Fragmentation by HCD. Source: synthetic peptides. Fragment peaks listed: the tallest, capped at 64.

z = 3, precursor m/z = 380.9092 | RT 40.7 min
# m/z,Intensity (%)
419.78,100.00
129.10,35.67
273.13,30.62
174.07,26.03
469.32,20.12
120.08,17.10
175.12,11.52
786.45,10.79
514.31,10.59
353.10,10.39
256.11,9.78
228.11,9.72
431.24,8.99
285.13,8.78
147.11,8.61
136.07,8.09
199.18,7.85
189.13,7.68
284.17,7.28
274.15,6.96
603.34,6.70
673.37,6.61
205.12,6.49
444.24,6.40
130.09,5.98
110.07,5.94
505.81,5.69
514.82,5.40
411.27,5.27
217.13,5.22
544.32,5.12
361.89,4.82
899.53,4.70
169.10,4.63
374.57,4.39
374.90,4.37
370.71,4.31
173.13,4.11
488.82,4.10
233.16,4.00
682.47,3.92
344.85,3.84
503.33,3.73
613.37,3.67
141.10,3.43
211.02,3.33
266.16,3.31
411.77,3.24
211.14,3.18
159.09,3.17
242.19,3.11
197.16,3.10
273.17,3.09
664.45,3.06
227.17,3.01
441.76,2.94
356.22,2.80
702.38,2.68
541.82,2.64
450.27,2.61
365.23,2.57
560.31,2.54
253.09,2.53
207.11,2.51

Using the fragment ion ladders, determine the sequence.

The precursor m/z of 380.9092 at charge 3+ translates to a neutral mass of 1139.706 Da.

From a start of water plus a proton (19.018), the y ions read from the C-terminal end:
y1 147.11: +128.09 = K
y2 284.17: +137.06 = H
y3 431.24: +147.07 = F
y4 544.32: +113.08 = L/I
y5 673.37: +129.05 = E
y6 786.45: +113.08 = L/I
y7 899.53: +113.08 = L/I
Subtracting the last y ion from MH+: 241.18 = a mass that would fit K + L/I

Together the steps give [241.18]LLELFHK, with each open stretch written as its mass. Mass does not tell L from I, so L stands for either.

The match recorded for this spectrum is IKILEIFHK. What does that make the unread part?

- IK: calculated 241.179, observed 241.18
Total: 1139.707 Da calculated, 1139.706 Da from the precursor.

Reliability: very strong, 99%
Identified fragments: [(110.07, "Imm-H"), (120.08, "Imm-F"), (129.10, "y1-H2O"), (130.09, "y1-NH3"), (147.11, "y1"), (242.19, "b2"), (284.17, "y2"), (356.22, "int(ILE)"), (374.90, "prec-H2O+++"), (431.24, "y3"), (441.76, "y7-NH3++"), (450.27, "y7++"), (505.81, "y8-NH3++"), (514.31, "y8++"), (544.32, "y4"), (673.37, "y5"), (786.45, "y6"), (899.53, "y7")]